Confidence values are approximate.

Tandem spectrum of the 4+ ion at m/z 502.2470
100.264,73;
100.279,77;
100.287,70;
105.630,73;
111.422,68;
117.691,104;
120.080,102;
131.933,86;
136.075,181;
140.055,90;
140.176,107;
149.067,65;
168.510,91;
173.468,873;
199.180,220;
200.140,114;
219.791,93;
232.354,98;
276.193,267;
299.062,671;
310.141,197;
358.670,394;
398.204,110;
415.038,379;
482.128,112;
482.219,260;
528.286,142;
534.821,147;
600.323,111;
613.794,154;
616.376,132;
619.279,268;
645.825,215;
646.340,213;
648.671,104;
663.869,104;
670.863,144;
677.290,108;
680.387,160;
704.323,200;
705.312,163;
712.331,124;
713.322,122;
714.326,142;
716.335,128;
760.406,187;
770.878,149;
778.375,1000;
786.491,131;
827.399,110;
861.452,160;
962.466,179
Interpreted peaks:
482.22	y3 +C(cam)FR
619.28	y4 +H
310.14	y4^2
716.34	y5 +P
358.67	y5^2
714.33	y11^2
770.88	y12^2 +L
645.83	b11^2
705.31	y11-H2O^2
200.14	a2
120.08	F immonium
Sequences that fit:
#1 NITHLIDRPDDPHC(cam)FR 0.90
Mods: carbamidomethylation on C14
Elemental formula: C86H132N28O26S
Calculated monoisotopic mass: 2004.9588 Da
Precursor mass error: +0.0 ppm
Share of listed intensity explained: 22%
Protein match: 60S ribosome subunit biogenesis protein NIP7 (nip7, B6JZ17)
Location: 23-38
Species: Schizosaccharomyces japonicus
Neutral mass: 2004.959 Da

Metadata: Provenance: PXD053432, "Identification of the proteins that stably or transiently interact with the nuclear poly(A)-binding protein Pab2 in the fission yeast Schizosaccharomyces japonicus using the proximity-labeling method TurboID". Sample from Schizosaccharomyces japonicus. Digestion protease: trypsin. The peptide ions were fragmented by HCD; the mass spectrometer was Orbitrap Fusion.